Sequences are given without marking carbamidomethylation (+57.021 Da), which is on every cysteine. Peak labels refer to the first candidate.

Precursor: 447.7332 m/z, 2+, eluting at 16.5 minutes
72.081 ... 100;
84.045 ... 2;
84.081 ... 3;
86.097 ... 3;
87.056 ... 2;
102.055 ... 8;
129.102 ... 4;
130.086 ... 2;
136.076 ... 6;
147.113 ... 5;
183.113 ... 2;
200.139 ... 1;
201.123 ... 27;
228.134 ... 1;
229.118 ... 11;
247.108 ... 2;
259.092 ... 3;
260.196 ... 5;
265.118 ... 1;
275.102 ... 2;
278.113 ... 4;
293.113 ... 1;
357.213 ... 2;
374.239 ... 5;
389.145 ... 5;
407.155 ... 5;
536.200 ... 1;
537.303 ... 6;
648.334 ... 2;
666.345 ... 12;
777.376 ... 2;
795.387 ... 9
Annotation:
72.081	imm. V
84.045	imm. E-H2O
84.081	imm. K-NH3
86.097	imm. L/I
87.056	imm. N
102.055	imm. E
129.102	y1-H2O
130.086	y1-NH3
136.076	imm. Y
147.113	y1
200.139	NL-CO internal
201.123	a2
228.134	NL internal
229.118	b2
259.092	EE internal
260.196	y2
265.118	EY-CO internal
275.102	EY-H2O internal
278.113	YN internal
293.113	EY internal
357.213	y3-NH3
374.239	y3
389.145	EYN-H2O internal
407.155	EYN internal
536.200	EEYN internal
537.303	y4
648.334	y5-H2O
666.345	y5
777.376	y6-H2O
795.387	y6
Putative peptide: VEEYNLK
Probability correct: 0.99
PTMs: none | Calculated mass: 893.4494 Da | Precursor error: +2.7 ppm | Cleavages seen: 6 of 6 | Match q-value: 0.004 | Protein match: Isocitrate dehydrogenase [NADP] (Cthe_0285, A3DC45) | Position in protein: 83-89 | Observed mass: 893.452 Da | Order not shown by the fragments: none

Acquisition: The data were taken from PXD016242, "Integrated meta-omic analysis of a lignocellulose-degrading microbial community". Experimental condition: organism: SEM1b microbial consortium (Ruminiclostridium thermocellum, Coprothermobacter proteolyticus, Methanothermobacter thermautotrophicus and others); material: cells from culture; medium: spruce cellulose medium; time: 23 h. The proteins underwent trypsin digestion. Instrument and fragmentation method: Q Exactive, HCD.